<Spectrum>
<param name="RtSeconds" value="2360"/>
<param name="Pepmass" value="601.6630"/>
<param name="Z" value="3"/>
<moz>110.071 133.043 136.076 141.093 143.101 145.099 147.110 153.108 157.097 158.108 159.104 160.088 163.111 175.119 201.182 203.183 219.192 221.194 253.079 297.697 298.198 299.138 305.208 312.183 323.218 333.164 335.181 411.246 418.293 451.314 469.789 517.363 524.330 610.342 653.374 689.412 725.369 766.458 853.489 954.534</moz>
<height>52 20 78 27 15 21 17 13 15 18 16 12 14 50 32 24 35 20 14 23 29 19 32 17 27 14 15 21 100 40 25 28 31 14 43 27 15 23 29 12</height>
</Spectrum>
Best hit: [iTRAQ8plex]-IVGDC[Carbamidomethyl]TSLELVHR, 99%
Formula: C70[13C]7H131N22[15N]O24S; Error: +0.5 ppm; Bonds covered: 10 of 12; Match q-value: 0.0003; Protein match: Splicing factor 3B subunit 3 (C7M84_002322, A0A3R7PPX7); Location: 286-298; Species: Penaeus vannamei; Measured neutral mass: 1801.967 Da; Order not fixed by the main ion series: G3-D4, V11-H12
Fragment assignments: 110.071: Imm-H | 133.043: Imm-C(cam) | 157.097: int VG | 175.119: y1 | 411.246: y3 | 418.293: b1 | 517.363: b2 | 524.330: y4 | 653.374: y5 | 689.412: b4 | 766.458: y6 | 853.489: y7 | 954.534: y8

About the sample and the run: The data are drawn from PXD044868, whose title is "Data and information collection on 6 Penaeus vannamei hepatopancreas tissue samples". Sample origin: Penaeus vannamei. Experimental condition: material: hepatopancreas; treatment: white spot syndrome virus infection; time: 12 h post infection. Digested with trypsin. Spectra from Q Exactive HF.